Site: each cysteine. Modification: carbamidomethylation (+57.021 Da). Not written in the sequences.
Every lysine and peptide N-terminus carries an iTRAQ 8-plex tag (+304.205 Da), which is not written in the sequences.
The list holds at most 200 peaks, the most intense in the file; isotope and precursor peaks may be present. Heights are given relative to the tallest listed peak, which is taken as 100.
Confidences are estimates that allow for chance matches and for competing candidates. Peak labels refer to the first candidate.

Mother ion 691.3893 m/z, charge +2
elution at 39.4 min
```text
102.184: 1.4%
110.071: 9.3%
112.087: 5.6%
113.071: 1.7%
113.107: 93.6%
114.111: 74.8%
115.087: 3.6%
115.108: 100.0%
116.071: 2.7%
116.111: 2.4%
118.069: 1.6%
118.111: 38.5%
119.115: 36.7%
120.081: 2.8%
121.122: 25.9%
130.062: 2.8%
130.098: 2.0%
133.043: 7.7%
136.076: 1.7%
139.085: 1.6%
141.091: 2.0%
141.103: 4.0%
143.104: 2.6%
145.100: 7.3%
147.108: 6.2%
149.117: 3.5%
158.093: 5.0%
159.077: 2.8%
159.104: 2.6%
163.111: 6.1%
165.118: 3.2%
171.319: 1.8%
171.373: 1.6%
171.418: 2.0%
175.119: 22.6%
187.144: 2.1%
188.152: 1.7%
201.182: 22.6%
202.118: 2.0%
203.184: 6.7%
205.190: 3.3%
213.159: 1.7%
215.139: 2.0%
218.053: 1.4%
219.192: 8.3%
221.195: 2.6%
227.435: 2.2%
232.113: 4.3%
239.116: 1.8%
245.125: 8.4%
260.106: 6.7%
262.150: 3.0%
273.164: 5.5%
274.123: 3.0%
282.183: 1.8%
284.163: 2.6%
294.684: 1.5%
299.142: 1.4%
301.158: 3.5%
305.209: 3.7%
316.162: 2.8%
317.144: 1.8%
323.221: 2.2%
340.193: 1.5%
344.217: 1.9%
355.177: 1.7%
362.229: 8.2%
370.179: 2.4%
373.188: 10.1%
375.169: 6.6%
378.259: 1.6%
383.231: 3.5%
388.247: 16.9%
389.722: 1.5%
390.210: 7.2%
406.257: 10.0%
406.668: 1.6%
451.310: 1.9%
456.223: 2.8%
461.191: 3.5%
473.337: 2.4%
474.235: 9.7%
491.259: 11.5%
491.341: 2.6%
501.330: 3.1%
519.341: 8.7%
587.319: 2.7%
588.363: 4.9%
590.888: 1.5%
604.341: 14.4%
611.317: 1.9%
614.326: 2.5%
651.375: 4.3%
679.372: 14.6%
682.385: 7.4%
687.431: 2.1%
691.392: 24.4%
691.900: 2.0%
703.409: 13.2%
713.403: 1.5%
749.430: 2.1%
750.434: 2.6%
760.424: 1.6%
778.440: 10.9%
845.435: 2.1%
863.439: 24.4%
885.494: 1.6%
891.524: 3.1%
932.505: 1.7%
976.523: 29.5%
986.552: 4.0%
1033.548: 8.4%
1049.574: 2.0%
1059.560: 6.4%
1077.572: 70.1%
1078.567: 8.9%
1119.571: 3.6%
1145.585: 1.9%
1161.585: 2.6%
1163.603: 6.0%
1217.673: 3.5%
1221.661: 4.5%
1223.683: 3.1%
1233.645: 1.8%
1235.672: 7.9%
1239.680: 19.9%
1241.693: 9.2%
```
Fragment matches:
m/z 112.09: immonium R-NH3
m/z 113.11: reporter
m/z 114.11: reporter
m/z 115.11: reporter
m/z 116.11: reporter
m/z 118.11: reporter
m/z 119.12: reporter
m/z 121.12: reporter
m/z 133.04: immonium C(cam)
m/z 158.09: y1-NH3+
m/z 175.12: y1+
m/z 245.13: y2-NH3+
m/z 262.15: y2+
m/z 316.16: y3-NH3+
m/z 317.14: internal-TGAS
m/z 373.19: y4-NH3+
m/z 378.26: a1+
m/z 390.21: y4+
m/z 406.26: b1+
m/z 474.24: y5-NH3+
m/z 491.26: y5+
m/z 491.34: a2+
m/z 501.33: b2-H2O+
m/z 519.34: b2+
m/z 587.32: y6-NH3+
m/z 604.34: y6+
m/z 651.38: a3+
m/z 679.37: b3+
m/z 682.39: precursor-H2O++
m/z 691.39: precursor++
m/z 703.41: y7+
m/z 760.42: b4-H2O+
m/z 778.44: b4+
m/z 845.44: y8-H2O+
m/z 863.44: y8+
m/z 891.52: b5+
m/z 976.52: y9+
m/z 1049.57: b7+
Candidates, best first:
#1 TLCVLTGASR (very high)
Modified residues: only the fixed ones; Chemical formula: C51[13C]7H104N17[15N]O18S; Mass error: -4.4 ppm; Species: Capra hircus; Precursor neutral mass: 1380.764 Da

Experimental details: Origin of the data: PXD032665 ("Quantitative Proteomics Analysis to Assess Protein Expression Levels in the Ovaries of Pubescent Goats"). The sample analysed here came from Capra hircus. Sample details: strain: Anhui white goat; material: ovary; itraq mix: prepubertal and pubertal ovaries. Cleavage enzyme: trypsin. These spectra were measured on Q Exactive HF.